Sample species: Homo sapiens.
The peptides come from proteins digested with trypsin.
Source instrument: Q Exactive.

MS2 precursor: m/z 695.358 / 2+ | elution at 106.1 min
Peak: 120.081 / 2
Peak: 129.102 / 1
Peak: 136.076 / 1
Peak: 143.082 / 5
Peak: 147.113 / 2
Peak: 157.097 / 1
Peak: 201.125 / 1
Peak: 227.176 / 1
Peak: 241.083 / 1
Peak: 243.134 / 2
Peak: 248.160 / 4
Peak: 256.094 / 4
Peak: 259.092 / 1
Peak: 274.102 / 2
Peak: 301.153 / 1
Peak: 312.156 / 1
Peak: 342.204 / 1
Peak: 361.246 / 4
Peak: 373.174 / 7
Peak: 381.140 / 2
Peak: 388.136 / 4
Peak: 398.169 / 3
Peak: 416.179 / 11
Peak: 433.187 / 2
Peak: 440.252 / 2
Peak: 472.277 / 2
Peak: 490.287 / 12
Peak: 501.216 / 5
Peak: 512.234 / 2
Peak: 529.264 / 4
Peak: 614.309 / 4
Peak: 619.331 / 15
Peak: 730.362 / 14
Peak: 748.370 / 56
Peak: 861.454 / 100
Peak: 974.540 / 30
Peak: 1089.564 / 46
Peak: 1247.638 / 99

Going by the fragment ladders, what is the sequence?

For precursor m/z 695.358 and charge 2+: neutral mass 1388.701 Da.

y ladder, read from the C-terminal end, beginning with water plus a proton (19.018):
y1 147.113: +128.095 = K
y2 248.160: +101.047 = T
y3 361.246: +113.086 = L/I
y4 490.287: +129.041 = E
y5 619.331: +129.044 = E
y6 748.370: +129.039 = E
y7 861.454: +113.084 = L/I
y8 974.540: +113.086 = L/I
y9 1089.564: +115.024 = D
y11 1247.638: +158.074 = possibly A + S, or G + T (order not shown)
Difference between MH+ and the last y ion: 142.07 = possibly A + A

b ladder, read from the N-terminal end, beginning with a proton (1.007):
b 143.082: +142.075 = possibly A + A
b 301.153: +158.071 = possibly A + S, or G + T (order not shown)
b 416.179: +115.026 = D
b 529.264: +113.085 = L/I

Putting the steps together: [142.075 Da][158.071 Da]DLLEEELTK. This is not a full sequence. Each L may be isoleucine.

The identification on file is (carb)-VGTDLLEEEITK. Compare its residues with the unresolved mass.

The gap of 142.075 is (carb)-V, calculated 142.074.
The gap of 158.071 is GT, calculated 158.069.
Whole peptide: calculated 1388.703 Da, measured 1388.701.

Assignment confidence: 0.85
Matched peaks:
  129.102 y1-H2O
  143.082 b1
  147.113 y1
  227.176 internal LL
  241.083 internal EE-H2O
  243.134 internal LE
  248.160 y2
  256.094 internal GTD-H2O
  259.092 internal EE
  274.102 internal GTD
  301.153 b3
  342.204 internal DLL
  361.246 y3
  388.136 internal EEE
  398.169 b4-H2O
  416.179 b4
  472.277 y4-H2O
  490.287 y4
  501.216 internal LEEE
  529.264 b5
  619.331 y5
  730.362 y6-H2O
  748.370 y6
  861.454 y7
  974.540 y8
  1089.564 y9
  1247.638 y11